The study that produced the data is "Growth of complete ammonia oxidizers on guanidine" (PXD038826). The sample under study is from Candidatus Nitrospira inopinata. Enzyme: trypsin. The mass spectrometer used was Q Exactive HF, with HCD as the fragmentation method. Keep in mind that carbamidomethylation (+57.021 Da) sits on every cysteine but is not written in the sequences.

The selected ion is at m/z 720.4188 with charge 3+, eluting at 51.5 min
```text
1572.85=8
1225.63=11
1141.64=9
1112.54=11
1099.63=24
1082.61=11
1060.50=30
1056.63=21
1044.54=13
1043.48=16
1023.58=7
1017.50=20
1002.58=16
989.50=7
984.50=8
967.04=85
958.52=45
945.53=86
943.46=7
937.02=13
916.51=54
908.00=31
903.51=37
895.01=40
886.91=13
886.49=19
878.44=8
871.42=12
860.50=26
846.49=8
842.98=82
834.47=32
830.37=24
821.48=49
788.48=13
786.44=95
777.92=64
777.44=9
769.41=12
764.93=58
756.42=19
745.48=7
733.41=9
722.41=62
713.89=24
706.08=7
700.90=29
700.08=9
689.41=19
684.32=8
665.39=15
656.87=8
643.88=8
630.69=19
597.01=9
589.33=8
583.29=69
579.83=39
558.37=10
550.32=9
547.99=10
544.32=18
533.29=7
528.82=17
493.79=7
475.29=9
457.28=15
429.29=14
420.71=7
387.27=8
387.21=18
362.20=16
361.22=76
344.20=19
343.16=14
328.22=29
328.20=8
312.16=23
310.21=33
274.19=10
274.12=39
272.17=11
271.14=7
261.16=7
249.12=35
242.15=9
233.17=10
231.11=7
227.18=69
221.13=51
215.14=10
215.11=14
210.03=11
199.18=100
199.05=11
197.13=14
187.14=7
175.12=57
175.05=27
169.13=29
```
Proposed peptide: LLTFLQNK(carb)ATQLRIDSVR (probable)
Elemental formula: C95H163N29O28; Theoretical neutral mass: 2158.2222 Da; Share of listed intensity explained: 52%; Source protein: Transketolase (tktA, A0A0S4KS21); Protein positions: 10-27; Species: Candidatus Nitrospira; Precursor neutral mass: 2158.235 Da; Residues the ladder does not order: Q11-R13, I14-D15
Peak assignments: 175.12 = y1+; 187.14 = int LT-CO; 197.13 = int LT-H2O; 199.18 = a2+; 215.14 = int LT; 221.13 = int TF-CO; 227.18 = b2+; 231.11 = int TF-H2O; 233.17 = int FL-CO; 242.15 = int LQ; 249.12 = int TF; 261.16 = int FL; 274.19 = y2+; 310.21 = b3-H2O+; 328.22 = b3+; 344.20 = y3-NH3+; 361.22 = y3+; 457.28 = b4-H2O+; 475.29 = b4+; 493.79 = y8++; 544.32 = y9++; 579.83 = y10++; 589.33 = y5+; 656.87 = y11-NH3++; 665.39 = y11++; 713.89 = y12-NH3++; 722.41 = y12++; 777.92 = y13-NH3++; 786.44 = y13++; 834.47 = y14-NH3++; 842.98 = y14++; 908.00 = y15-NH3++; 916.51 = y15++; 958.52 = y16-NH3++; 967.04 = y16++; 1023.58 = y17++; 1141.64 = y10-NH3+